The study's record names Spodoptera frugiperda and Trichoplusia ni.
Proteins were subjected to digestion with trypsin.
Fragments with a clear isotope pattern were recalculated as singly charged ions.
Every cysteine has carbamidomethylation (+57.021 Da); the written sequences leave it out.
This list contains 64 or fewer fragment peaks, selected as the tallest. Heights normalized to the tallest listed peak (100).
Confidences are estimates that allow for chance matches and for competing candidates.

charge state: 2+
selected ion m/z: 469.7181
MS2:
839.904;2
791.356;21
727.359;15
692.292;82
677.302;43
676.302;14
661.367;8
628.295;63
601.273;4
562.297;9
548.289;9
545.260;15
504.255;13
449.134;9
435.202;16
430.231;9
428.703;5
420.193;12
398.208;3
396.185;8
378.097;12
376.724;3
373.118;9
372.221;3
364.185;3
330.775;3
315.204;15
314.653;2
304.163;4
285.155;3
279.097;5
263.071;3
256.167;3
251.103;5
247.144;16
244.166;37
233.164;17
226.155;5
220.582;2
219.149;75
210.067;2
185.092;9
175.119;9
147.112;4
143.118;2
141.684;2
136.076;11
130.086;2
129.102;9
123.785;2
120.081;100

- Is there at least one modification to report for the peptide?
  Yes, record oxidation on M3.

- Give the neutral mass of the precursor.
  Computed: 937.422 Da. Method: (m/z − 1.00728) × 2.

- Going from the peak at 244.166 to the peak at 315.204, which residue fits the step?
  Observed difference: 71.038. Matching residue: alanine (A). Residue mass: 71.037.

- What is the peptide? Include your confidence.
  {"FVM[+15.9949]DDAPK": "high"}

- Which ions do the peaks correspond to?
  120.08 → imm. F
129.10 → y1-H2O
130.09 → y1-NH3
147.11 → y1
219.15 → a2
226.16 → y2-H2O
244.17 → y2
247.14 → b2
263.07 → internal-M[+15.9949]D
315.20 → y3
364.19 → y7-CH4SO^2+
378.10 → internal-M[+15.9949]DD
396.19 → y7^2+
430.23 → y4
449.13 → internal-M[+15.9949]DDA
545.26 → y5
628.30 → y6-CH4SO
692.29 → y6
727.36 → y7-CH4SO
791.36 → y7

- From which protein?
  Selenoprotein M (LOC113504487, A0A7E5WPJ3, Trichoplusia ni), residues 45 to 52.

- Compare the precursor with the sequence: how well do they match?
  Error +0.1 ppm vs. calculated m/z 469.7180.

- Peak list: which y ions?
  y1, y2, y3, y4, y5, y6 and y7.

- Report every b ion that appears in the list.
  b2.